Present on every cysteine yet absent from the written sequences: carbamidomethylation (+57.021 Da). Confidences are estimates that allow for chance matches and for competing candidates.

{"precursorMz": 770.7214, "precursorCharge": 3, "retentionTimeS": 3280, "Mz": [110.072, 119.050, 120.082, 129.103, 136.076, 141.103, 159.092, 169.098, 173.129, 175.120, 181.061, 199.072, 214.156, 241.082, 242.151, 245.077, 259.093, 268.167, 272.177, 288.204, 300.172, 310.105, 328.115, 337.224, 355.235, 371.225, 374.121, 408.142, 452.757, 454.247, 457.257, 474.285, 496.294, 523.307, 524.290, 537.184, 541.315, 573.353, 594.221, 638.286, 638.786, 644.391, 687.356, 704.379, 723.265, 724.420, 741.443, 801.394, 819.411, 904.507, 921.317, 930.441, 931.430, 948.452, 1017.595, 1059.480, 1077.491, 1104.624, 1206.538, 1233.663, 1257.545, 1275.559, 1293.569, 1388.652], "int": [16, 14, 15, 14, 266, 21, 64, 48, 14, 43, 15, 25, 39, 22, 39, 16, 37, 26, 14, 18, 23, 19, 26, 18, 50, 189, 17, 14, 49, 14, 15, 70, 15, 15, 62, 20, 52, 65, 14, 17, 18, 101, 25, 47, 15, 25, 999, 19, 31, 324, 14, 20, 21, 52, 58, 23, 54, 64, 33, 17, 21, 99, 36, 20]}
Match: QILWYDEEESLYPAVWLR - 99%
Modified residues: none
Calculated mass: 2309.1368 Da
Share of listed intensity explained: 93%
Protein: Gamma-butyrobetaine dioxygenase (BBOX1, O75936)
Neutral mass: 2309.142 Da
Peak annotations: 136.076 immonium Y, 141.103 internal PA-CO, 159.092 immonium W, 169.098 internal PA, 175.120 y(1), 214.156 a(2), 241.082 internal EE-H2O, 242.151 b(2), 245.077 internal DE, 259.093 internal EE, 268.167 internal PAV, 272.177 internal LW-CO, 288.204 y(2), 300.172 internal LW, 337.224 b(3)-H2O, 355.235 b(3), 371.225 y(6)^2, 374.121 internal DEE, 408.142 internal YDE, 452.757 y(7)^2, 454.247 internal PAVW, 457.257 y(3)-NH3, 474.285 y(3), 523.307 b(4)-H2O, 524.290 b(4)-NH3, 537.184 internal YDEE, 541.315 b(4), 573.353 y(4), 594.221 internal WYDE, 644.391 y(5), 687.356 b(5)-NH3, 704.379 b(5), 724.420 y(6)-NH3, 741.443 y(6), 801.394 b(6)-H2O, 819.411 b(6), 904.507 y(7), 930.441 b(7)-H2O, 931.430 b(7)-NH3, 948.452 b(7), 1017.595 y(8), 1059.480 b(8)-H2O, 1077.491 b(8), 1104.624 y(9), 1206.538 b(9), 1233.663 y(10), 1275.559 b(10)-H2O, 1293.569 b(10), 1388.652 b(11)-H2O

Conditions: This sample is of Homo sapiens origin. MS/MS fragmentation: HCD.